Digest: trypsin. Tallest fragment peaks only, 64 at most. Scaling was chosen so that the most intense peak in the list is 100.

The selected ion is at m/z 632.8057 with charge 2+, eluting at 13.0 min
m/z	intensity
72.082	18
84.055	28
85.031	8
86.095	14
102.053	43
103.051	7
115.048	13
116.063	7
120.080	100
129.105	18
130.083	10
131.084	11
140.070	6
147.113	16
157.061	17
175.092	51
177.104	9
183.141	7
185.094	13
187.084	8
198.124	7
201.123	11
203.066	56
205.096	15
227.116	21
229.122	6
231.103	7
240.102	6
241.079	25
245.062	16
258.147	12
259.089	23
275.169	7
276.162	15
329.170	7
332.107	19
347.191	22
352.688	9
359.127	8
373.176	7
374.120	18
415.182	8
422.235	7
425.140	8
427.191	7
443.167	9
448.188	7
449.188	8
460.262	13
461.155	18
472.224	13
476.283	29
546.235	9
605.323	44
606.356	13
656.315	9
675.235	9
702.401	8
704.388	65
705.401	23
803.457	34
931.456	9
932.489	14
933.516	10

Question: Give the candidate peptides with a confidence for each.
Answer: FGENDELIAEK (confidence 99%)

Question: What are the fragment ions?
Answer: 86.095 immonium L/I | 102.053 immonium E | 120.080 immonium F | 129.105 y1-H2O | 130.083 y1-NH3 | 147.113 y1 | 177.104 a2 | 187.084 b2-H2O | 205.096 b2 | 258.147 y2-H2O | 276.162 y2 | 329.170 y3-H2O | 347.191 y3 | 448.188 b4 | 460.262 y4 | 675.235 b6-NH3 | 702.401 y6 | 931.456 y8

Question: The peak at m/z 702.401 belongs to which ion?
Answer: The peak at m/z 702.401 is the ion y6, which here means the last 6 residues (ELIAEK), charge 1+.

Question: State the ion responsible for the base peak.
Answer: The ion observed at m/z 120.080 is immonium F. It represents the immonium ion of phenylalanine.